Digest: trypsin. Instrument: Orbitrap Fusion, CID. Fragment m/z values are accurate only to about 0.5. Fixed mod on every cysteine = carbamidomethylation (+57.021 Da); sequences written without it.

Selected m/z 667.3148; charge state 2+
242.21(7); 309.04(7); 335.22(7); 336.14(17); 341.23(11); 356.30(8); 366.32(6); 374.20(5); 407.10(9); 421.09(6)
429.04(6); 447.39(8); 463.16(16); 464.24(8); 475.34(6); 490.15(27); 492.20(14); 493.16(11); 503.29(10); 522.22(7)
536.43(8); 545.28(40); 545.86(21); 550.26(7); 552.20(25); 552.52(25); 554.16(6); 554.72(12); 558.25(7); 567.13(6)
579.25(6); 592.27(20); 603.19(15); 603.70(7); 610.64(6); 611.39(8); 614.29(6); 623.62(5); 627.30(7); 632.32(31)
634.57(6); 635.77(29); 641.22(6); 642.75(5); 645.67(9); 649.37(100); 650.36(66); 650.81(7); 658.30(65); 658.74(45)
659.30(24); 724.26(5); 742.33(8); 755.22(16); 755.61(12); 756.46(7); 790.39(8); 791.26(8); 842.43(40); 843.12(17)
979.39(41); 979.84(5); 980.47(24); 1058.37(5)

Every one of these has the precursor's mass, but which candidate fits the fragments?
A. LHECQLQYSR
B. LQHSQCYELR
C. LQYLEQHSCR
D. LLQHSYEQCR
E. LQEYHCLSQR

Answer: D (LLQHSYEQCR). The b and y ion matches total 2 for A, 2 for B, 3 for C, 12 for D and 4 for E.

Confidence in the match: 99%
Fragment assignments:
335.22: y2
463.16: y3
475.34: b4-NH3
490.15: y7^2+
492.20: b4
545.28: y8-H2O^2+
579.25: b5
592.27: y4
658.30: parent-H2O^2+
724.26: b6-H2O
742.33: b6
755.22: y5
842.43: y6
979.39: y7